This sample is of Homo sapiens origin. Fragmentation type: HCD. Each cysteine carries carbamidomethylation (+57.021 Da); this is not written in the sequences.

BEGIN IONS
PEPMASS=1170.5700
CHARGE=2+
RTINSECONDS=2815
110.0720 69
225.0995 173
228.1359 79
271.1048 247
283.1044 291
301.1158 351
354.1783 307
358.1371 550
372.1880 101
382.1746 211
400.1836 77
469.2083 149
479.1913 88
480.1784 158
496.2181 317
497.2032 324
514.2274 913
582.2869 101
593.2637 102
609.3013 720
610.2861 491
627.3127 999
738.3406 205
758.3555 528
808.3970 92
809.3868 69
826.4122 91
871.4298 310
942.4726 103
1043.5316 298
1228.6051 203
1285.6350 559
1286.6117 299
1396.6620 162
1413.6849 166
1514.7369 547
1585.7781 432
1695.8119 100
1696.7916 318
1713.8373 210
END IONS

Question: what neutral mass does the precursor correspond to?
2339.125 Da; that is (m/z − 1.00728) times 2.

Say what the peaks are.
627.31 b6 | 514.23 b5 | 609.30 b6-H2O | 1285.64 y13 | 358.14 y3 | 1514.74 y15 | 758.36 y7 | 610.29 b6-NH3 | 1585.78 y16 | 301.12 b3 | 497.20 b5-NH3 | 1696.79 b17-NH3 | 496.22 b5-H2O | 871.43 y8 | 1043.53 y10 | 283.10 b3-H2O | 271.10 y2 | 382.17 b4-H2O | 1713.84 b17 | 738.34 b7-NH3 | 1228.61 y12 | 225.10 internal SH | 1413.68 y14 | 1396.66 y14-NH3 | 942.47 y9 | 372.19 a4 | 1695.81 b17-H2O | 808.40 b8-H2O | 826.41 b8 | 228.14 internal NI | 400.18 b4 | 809.39 b8-NH3 | 110.07 imm. H

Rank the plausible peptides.
EGNVNIQATQGGQTALMLGVSHD - secure, 98%